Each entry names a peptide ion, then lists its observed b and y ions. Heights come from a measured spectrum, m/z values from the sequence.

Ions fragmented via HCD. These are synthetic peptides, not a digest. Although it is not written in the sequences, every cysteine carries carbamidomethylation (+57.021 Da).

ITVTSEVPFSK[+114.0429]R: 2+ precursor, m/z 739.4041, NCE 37
175.119 ... 10 y1
215.139 ... 13 b2
314.207 ... 1 b3
415.255 ... 3 b4
417.257 ... 2 y2
504.289 ... 3 y3
651.357 ... 4 y4
730.398 ... 3 b7
748.410 ... 100 y5
847.478 ... 26 y6
976.521 ... 14 y7
1063.553 ... 27 y8
1164.601 ... 33 y9
1263.669 ... 12 y10
1364.717 ... 3 y11

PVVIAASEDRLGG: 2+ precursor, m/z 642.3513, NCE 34
197.128 ... 100 b2
296.197 ... 68 b3
402.246 ... 15 y4
409.281 ... 9 b4
480.318 ... 5 b5
517.273 ... 10 y5
646.315 ... 4 y6
733.348 ... 18 y7
804.385 ... 33 y8
875.422 ... 59 y9
988.506 ... 41 y10
1087.574 ... 39 y11
1186.643 ... 5 y12

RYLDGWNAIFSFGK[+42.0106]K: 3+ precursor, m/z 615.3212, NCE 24
147.113 ... 2 y1
317.218 ... 2 y2
374.240 ... 9 y3
378.208 ... 10 y6++
396.195 ... 8 b6++
433.256 ... 1 b3
434.750 ... 4 y7++
453.217 ... 20 b7++
488.735 ... 47 b8++
521.308 ... 13 y4
545.277 ... 6 b9++
548.283 ... 5 b4
605.304 ... 9 b5
608.340 ... 34 y5
755.409 ... 100 y6
791.383 ... 12 b6
868.493 ... 26 y7
905.426 ... 21 b7
939.530 ... 7 y8
976.464 ... 50 b8
1053.573 ... 2 y9
1089.548 ... 14 b9

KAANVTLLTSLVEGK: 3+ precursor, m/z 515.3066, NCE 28
147.113 ... 2 y1
204.134 ... 21 y2
273.168 ... 2 y5++
293.171 ... 11 b6++
316.684 ... 2 y6++
333.177 ... 20 y3
349.713 ... 4 b7++
367.208 ... 8 y7++
385.219 ... 6 b4
406.255 ... 4 b8++
423.750 ... 2 y8++
432.245 ... 36 y4
456.779 ... 8 b9++
484.288 ... 27 b5
545.329 ... 25 y5
585.336 ... 33 b6
632.361 ... 59 y6
698.420 ... 92 b7
733.409 ... 100 y7
811.504 ... 23 b8
846.493 ... 33 y8
912.551 ... 2 b9
959.577 ... 13 y9
999.583 ... 3 b10

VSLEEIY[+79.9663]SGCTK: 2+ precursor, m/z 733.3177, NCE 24
147.113 ... 25 y1
187.108 ... 17 b2
248.160 ... 3 y2
300.192 ... 6 b3
408.191 ... 2 y3
429.234 ... 31 b4
465.213 ... 15 y4
519.204 ... 4 y8++
552.245 ... 37 y5
558.277 ... 20 b5
583.725 ... 12 y9++
640.267 ... 62 y10++
671.361 ... 12 b6
683.783 ... 13 y11++
795.274 ... 100 y6
908.358 ... 58 y7
914.391 ... 4 b7
1037.401 ... 47 y8
1166.443 ... 45 y9
1279.528 ... 13 y10
1366.560 ... 4 y11

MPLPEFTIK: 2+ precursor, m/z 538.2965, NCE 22
147.113 ... 4 y1
229.101 ... 13 b2
342.185 ... 61 b3
367.708 ... 4 y6++
424.250 ... 32 y7++
472.776 ... 75 y8++
508.313 ... 3 y4
637.356 ... 1 y5
734.408 ... 100 y6
816.396 ... 1 b7
847.492 ... 36 y7
929.480 ... 5 b8
944.545 ... 66 y8

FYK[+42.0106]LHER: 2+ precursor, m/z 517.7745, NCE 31
175.119 ... 23 y1
304.162 ... 20 y2
311.139 ... 10 b2
362.709 ... 28 y5++
441.220 ... 50 y3
444.240 ... 41 y6++
481.245 ... 34 b3
554.305 ... 79 y4
594.329 ... 2 b4
724.410 ... 100 y5
731.388 ... 3 b5
860.430 ... 1 b6
887.473 ... 26 y6

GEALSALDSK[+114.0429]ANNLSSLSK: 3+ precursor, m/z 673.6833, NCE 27
147.113 ... 9 y1
187.071 ... 62 b2
234.145 ... 20 y2
258.108 ... 76 b3
347.229 ... 5 y3
371.193 ... 8 b4
434.261 ... 14 y4
458.225 ... 5 b5
521.293 ... 32 y5
529.262 ... 4 b6
588.323 ... 7 y10++
631.839 ... 13 y11++
634.377 ... 14 y6
642.346 ... 4 b7
689.352 ... 22 y12++
745.894 ... 28 y13++
748.420 ... 13 y7
781.413 ... 32 y14++
824.929 ... 100 y15++
862.463 ... 25 y8
881.471 ... 35 y16++
916.989 ... 36 y17++
933.500 ... 43 y9
1175.638 ... 7 y10
1262.670 ... 13 y11
1377.697 ... 13 y12

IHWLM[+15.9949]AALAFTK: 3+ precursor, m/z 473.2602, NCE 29
147.113 ... 15 y1
248.160 ... 35 y2
251.150 ... 21 b2
290.179 ... 2 y5++
349.178 ... 49 b5++
384.697 ... 16 b6++
395.229 ... 35 y3
420.215 ... 8 b7++
437.230 ... 33 b3
466.266 ... 57 y4
550.314 ... 52 b4
579.350 ... 100 y5
650.387 ... 30 y6
652.845 ... 2 y11++
697.349 ... 29 b5
721.424 ... 45 y7
768.386 ... 46 b6
839.423 ... 21 b7
952.507 ... 2 b8

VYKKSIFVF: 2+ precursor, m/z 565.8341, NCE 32
166.086 ... 72 y1
263.139 ... 21 b2
265.155 ... 38 y2
360.226 ... 2 b6++
391.234 ... 4 b3
412.223 ... 2 y3
433.760 ... 20 b7++
434.768 ... 5 y7++
483.295 ... 14 b8++
516.300 ... 17 y8++
519.329 ... 6 b4
606.361 ... 7 b5
719.445 ... 19 b6
740.434 ... 14 y6
866.513 ... 100 b7
868.529 ... 41 y7
965.582 ... 21 b8
1031.592 ... 12 y8

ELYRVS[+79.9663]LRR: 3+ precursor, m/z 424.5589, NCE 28
175.119 ... 66 y1
222.656 ... 86 y3++
243.134 ... 12 b2
433.740 ... 12 y6++
515.271 ... 100 y7++
562.298 ... 5 b4
571.813 ... 21 y8++

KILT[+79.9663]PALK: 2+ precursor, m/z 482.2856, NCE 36
147.113 ... 45 y1
242.186 ... 17 b2
260.197 ... 40 y2
331.234 ... 9 y3
355.270 ... 6 b3
428.287 ... 100 y4
536.284 ... 3 b4
609.301 ... 2 y5
704.374 ... 2 b6
722.385 ... 11 y6
835.469 ... 9 y7

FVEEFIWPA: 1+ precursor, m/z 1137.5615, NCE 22
187.108 ... 4 y2
373.187 ... 20 y3
376.187 ... 2 b3
486.271 ... 1 y4
505.229 ... 7 b4
633.340 ... 2 y5
652.298 ... 23 b5
765.382 ... 63 b6
951.461 ... 100 b7
1048.514 ... 5 b8